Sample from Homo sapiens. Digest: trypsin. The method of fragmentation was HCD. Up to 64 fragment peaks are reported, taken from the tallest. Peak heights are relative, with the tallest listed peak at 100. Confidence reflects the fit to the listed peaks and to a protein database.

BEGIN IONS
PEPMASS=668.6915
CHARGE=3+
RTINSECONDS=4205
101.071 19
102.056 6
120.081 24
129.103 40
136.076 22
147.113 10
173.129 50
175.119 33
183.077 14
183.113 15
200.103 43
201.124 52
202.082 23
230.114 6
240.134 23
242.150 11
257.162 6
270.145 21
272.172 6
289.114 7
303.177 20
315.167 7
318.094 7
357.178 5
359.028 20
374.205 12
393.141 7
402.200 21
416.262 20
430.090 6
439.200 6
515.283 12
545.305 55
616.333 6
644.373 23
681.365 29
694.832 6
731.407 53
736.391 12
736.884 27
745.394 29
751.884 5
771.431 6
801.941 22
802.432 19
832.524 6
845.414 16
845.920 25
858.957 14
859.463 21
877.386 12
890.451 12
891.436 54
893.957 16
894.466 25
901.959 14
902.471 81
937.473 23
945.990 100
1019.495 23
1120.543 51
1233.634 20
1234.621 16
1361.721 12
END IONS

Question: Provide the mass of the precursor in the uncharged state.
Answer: 2003.053 Da, obtained as 3 × (m/z − 1.00728).

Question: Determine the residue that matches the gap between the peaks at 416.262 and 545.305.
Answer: Peak-to-peak difference 129.043; matches glutamate (E), residue mass 129.043.

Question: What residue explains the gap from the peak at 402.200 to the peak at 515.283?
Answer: Peak-to-peak difference 113.083; matches leucine or isoleucine (L/I), residue mass 113.084.

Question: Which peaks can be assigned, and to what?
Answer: 175.119 y1 +R | 303.177 y2 +Q | 416.262 y3 +I | 545.305 y4 +E | 644.373 y5 +V | 731.407 y6 +S | 891.436 y7 +C[Carbamidomethyl] | 1019.495 y8 +Q | 1120.543 y9 +T | 1233.634 y10 +I | 1361.721 y11 +K | 681.365 y11++ | 745.394 y12++ +Q | 801.941 y13++ +I | 858.957 y14++ +N | 902.471 y15++ +S | 945.990 y16++ +S | 201.124 b2 +IS | 402.200 b4 +SN | 515.283 b5 +I | 771.431 b7 +QK | 736.391 y12-H2O++ | 736.884 y12-NH3++ | 893.957 y15-NH3++ | 937.473 y16-NH3++ | 183.113 b2-H2O | 270.145 b3-H2O | 173.129 a2 | 374.205 a4 | 202.082 int. SN | 230.114 int. TQ | 242.150 int. IQ | 257.162 int. QK | 289.114 int. SSN | 315.167 int. SNI | 101.071 Imm-Q | 102.056 Imm-E | 859.463 y14++ M+1 | 894.466 y15-NH3++ M+1

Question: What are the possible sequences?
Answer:
#1 ISSNIQKITQC[Carbamidomethyl]SVEIQR, probability 99%